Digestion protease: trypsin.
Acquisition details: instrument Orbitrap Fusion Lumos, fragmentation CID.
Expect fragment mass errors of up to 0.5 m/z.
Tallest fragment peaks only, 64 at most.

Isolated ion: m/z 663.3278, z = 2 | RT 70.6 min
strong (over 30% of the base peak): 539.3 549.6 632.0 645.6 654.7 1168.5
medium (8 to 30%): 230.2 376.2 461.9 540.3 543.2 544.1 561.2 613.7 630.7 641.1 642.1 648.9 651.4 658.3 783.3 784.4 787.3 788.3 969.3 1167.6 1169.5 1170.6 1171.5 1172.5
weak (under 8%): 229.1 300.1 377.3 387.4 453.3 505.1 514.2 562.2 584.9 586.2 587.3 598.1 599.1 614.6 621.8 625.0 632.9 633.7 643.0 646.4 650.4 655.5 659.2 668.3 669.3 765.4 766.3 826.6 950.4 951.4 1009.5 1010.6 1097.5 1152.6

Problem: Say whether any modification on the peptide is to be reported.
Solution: Yes - acetylation on the N-terminus and a TMT 6/10/11-plex tag on K9.

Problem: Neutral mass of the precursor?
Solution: Taking the proton mass 1.00728 off the m/z and then multiplying by 2 gives 1324.641 Da.

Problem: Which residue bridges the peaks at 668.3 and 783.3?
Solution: A gap of 115.0 fits aspartate (D), residue mass 115.0.

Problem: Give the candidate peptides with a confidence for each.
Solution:
1) [Acetyl]-GEASRDEYK[TMT6plex]	0.99

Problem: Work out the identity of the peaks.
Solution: 376.2 -> y1, 539.3 -> y2, 668.3 -> y3, 783.3 -> y4, 1097.5 -> y7, 549.6 -> y7++, 613.7 -> y8++, 229.1 -> b2, 300.1 -> b3, 543.2 -> b5, 658.3 -> b6, 787.3 -> b7, 950.4 -> b8, 650.4 -> y3-H2O, 651.4 -> y3-NH3, 765.4 -> y4-H2O, 1009.5 -> y6-NH3, 641.1 -> b6-NH3, 377.3 -> y1 isotope, 659.2 -> b6 isotope

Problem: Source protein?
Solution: MIF4G domain-containing protein (Mif4gd, Q6AXU7), residues 2 to 10.

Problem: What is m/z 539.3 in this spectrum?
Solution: The signal at m/z 539.3 corresponds to y2, namely the last 2 residues (YK), charge 1+.

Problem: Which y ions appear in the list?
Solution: y1, y2, y3, y4, y7 and y8.